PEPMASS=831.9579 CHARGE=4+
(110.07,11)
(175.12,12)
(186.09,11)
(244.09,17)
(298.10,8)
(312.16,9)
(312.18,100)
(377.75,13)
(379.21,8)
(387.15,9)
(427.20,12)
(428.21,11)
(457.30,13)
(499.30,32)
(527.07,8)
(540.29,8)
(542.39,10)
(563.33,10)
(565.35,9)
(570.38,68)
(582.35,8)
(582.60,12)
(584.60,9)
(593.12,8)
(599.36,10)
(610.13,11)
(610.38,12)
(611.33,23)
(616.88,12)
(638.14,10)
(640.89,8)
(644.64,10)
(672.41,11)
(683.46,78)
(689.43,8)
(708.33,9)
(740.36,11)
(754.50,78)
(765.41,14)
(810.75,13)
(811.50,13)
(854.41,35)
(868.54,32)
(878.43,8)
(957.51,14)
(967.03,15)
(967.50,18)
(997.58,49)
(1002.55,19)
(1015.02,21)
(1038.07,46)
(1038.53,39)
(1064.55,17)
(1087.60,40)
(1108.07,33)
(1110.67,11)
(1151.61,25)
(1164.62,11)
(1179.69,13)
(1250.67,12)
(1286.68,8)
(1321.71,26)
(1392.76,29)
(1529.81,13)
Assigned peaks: {"175.12": "y1", "312.18": "y2", "427.20": "y3", "540.29": "y4", "611.33": "y5", "740.36": "y6", "854.41": "y7", "1038.53": "y9", "1151.61": "y10", "1250.67": "y11", "1321.71": "y12", "1392.76": "y13", "1529.81": "y14", "765.41": "y14(2+)", "957.51": "y18(2+)", "1015.02": "y19(2+)", "1108.07": "y21(2+)", "1164.62": "y22(2+)", "457.30": "b3", "570.38": "b4", "683.46": "b5", "754.50": "b6", "868.54": "b7", "997.58": "b8", "1110.67": "b9", "967.03": "b17(2+)", "1002.55": "b18(2+)", "1038.07": "b19(2+)", "1087.60": "b20(2+)", "1179.69": "b10-H2O", "542.39": "a4", "186.09": "AN internal", "244.09": "NE internal", "379.21": "HAAV internal", "387.15": "DEAA internal", "428.21": "LANE internal", "110.07": "Imm-H"}
Best candidate: [+229.1629]-IGGILANELSVDEAALHAAVIAINEAIDHR (0.99)
Mods: a TMT 6/10/11-plex tag on the N-terminus
Formula: C143[13C]4H243N40[15N]O46
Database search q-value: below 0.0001
Organism: Felis catus
Measured neutral mass: 3323.802 Da

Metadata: Derived from Felis catus. Digestion was done with trypsin. Which instrument? Orbitrap Fusion Lumos.